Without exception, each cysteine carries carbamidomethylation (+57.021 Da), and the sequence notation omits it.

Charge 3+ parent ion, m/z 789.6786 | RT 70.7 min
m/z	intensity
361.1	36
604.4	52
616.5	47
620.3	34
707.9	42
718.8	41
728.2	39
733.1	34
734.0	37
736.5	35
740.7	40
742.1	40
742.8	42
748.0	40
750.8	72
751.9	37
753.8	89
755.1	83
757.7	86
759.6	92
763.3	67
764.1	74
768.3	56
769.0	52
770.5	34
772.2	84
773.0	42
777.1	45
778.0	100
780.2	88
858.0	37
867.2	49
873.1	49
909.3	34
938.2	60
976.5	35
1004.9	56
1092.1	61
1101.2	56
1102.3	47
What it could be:
1) IHYNYFNNSIYASCSGDWR [0.90]
Calculated mass: 2366.0175 Da
Explained intensity: 21%
Measured neutral mass: 2366.014 Da
Ions assigned:
y2 361.1
y5 620.3
b12 2+ 750.8
y6 780.2
y7 867.2
y8 938.2
y9 1101.2
y9 M+1 1102.3

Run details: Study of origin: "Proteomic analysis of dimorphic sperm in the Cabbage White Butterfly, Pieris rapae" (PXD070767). Sample organism: Pieris rapae rapae. The sample: health: wild-caught adult male. Digest: trypsin. Setup: Orbitrap Fusion Lumos, CID. Fragment tolerance: 0.5 m/z.